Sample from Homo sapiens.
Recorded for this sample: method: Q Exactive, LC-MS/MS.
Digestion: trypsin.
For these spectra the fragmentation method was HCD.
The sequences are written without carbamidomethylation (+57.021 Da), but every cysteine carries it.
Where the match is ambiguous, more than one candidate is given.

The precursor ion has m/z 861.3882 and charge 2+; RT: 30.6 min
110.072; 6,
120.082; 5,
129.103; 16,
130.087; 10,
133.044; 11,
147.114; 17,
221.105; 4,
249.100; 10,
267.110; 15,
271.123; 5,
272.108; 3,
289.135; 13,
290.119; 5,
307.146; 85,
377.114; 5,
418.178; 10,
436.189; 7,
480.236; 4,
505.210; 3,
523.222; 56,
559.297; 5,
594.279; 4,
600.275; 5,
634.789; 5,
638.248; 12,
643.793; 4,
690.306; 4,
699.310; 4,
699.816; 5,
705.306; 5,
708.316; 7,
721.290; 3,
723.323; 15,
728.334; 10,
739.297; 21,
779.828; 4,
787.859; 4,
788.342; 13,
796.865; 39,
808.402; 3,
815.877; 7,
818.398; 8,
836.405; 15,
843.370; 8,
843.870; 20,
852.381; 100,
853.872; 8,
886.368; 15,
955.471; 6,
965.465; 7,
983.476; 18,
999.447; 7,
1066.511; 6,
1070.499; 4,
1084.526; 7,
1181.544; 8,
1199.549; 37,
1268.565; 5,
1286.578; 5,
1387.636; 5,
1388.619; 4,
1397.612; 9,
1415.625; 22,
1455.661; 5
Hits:
* EHGRNELFTDSECK, 99%
Mods: only the fixed ones; Molecular formula: C70H108N22O27S; Calculated mass: 1720.7475 Da; Share of listed intensity explained: 88%; Bonds covered: 12 of 13; Observed mass: 1720.762 Da
Peak assignments:
147.11: y(1)
307.15: y(2)
436.19: y(3)
523.22: y(4)
638.25: y(5)
739.30: y(6)
886.37: y(7)
999.45: y(8)
1455.66: y(12)
728.33: y(12)++
796.87: y(13)++
267.11: b(2)
480.24: b(4)
594.28: b(5)
723.32: b(6)
836.41: b(7)
983.48: b(8)
1084.53: b(9)
1199.55: b(10)
600.28: b(10)++
1286.58: b(11)
643.79: b(11)++
1415.63: b(12)
708.32: b(12)++
129.10: y(1)-H2O
130.09: y(1)-NH3
289.14: y(2)-H2O
290.12: y(2)-NH3
418.18: y(3)-H2O
505.21: y(4)-H2O
721.29: y(6)-H2O
787.86: y(13)-H2O++
249.10: b(2)-H2O
705.31: b(6)-H2O
818.40: b(7)-H2O
965.47: b(8)-H2O
1066.51: b(9)-H2O
1181.54: b(10)-H2O
1268.57: b(11)-H2O
634.79: b(11)-H2O++
1397.61: b(12)-H2O
699.31: b(12)-H2O++
1387.64: a(12)
852.38: prec-H2O++
377.11: internal SEC
110.07: imm(H)
120.08: imm(F)
133.04: imm(C(cam))
699.82: b(12)-H2O++ 13C